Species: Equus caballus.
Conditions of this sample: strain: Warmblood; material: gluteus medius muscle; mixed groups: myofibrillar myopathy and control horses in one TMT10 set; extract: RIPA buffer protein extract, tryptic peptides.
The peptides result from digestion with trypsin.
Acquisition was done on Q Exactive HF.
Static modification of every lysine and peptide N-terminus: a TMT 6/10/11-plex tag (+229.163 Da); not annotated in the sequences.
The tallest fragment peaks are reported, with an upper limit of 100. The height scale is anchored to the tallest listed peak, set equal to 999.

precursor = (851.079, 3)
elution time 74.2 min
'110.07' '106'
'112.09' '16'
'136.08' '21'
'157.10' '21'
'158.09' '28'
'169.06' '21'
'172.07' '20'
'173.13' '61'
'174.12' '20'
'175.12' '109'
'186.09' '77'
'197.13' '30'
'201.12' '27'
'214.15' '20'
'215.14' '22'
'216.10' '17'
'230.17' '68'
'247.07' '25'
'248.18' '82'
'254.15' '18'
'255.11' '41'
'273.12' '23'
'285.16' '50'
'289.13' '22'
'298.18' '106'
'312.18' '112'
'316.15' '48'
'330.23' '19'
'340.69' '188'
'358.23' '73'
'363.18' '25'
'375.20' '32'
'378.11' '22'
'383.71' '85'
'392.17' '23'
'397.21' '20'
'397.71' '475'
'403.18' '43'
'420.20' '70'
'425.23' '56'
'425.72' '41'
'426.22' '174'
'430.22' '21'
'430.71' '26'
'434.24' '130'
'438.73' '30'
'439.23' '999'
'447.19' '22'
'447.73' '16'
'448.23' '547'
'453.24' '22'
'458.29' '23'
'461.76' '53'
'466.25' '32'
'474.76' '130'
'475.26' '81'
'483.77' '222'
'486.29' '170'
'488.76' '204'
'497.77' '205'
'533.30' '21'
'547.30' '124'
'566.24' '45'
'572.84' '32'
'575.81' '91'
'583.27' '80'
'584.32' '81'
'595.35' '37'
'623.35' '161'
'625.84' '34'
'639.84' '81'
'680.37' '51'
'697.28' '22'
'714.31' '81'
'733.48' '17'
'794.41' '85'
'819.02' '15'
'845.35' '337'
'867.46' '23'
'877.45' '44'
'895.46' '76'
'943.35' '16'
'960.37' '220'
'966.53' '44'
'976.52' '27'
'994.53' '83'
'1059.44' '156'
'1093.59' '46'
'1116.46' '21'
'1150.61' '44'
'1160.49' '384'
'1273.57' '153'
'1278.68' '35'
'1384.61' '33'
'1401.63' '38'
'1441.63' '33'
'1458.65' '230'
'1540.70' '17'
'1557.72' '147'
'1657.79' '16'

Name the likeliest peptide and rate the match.
QQHGNTVVGQITVDMMYGGMR [0.99]

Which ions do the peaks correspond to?
b6-H2O^2+ 439.23, b6^2+ 448.23, b5^2+ 397.71, y10 1160.49, y7 845.35, y13 1458.65, y8 960.37, b7^2+ 497.77, b7-H2O^2+ 488.76, b4^2+ 340.69, b2 486.29, b3 623.35, y9 1059.44, y11 1273.57, y14 1557.72, b8^2+ 547.30, b3^2+ 312.18, y1 175.12, H immonium 110.07, b9^2+ 575.81, b5 794.41, b7 994.53, b10^2+ 639.84, y6 714.31, y5 583.27, int GQ 186.09, b6 895.46, b1 358.23, y4 420.20, intact tag 230.17, int TV-CO 173.13, b4 680.37, int VGQ 285.16, int TVD 316.15, b8 1093.59, y5-NH3 566.24, b6-H2O 877.45, a7 966.53, b9 1150.61, y4-NH3 403.18, int GNT-H2O 255.11, y12 1401.63, a3 595.35, b10 1278.68, y13-NH3 1441.63, y12-NH3 1384.61, int IT-H2O 197.13, y1-NH3 158.09, int TV 201.12, b7-H2O 976.52, y3 363.18, int DM 247.07, int GNT 273.12, a6 867.46, a2 458.29, int DMM 378.11, int TVDM 447.19, int IT 215.14, y6-NH3 697.28, y2-NH3 289.13, Y immonium 136.08, int VG 157.10, int GN 172.07, a1 330.23, int NT 216.10, y14-NH3 1540.70, y8-NH3 943.35, R-NH3 immonium 112.09

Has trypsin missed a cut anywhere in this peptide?
None were missed.

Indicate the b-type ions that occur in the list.
b1, b2, b3, b4, b5, b6, b7, b8, b9 and b10.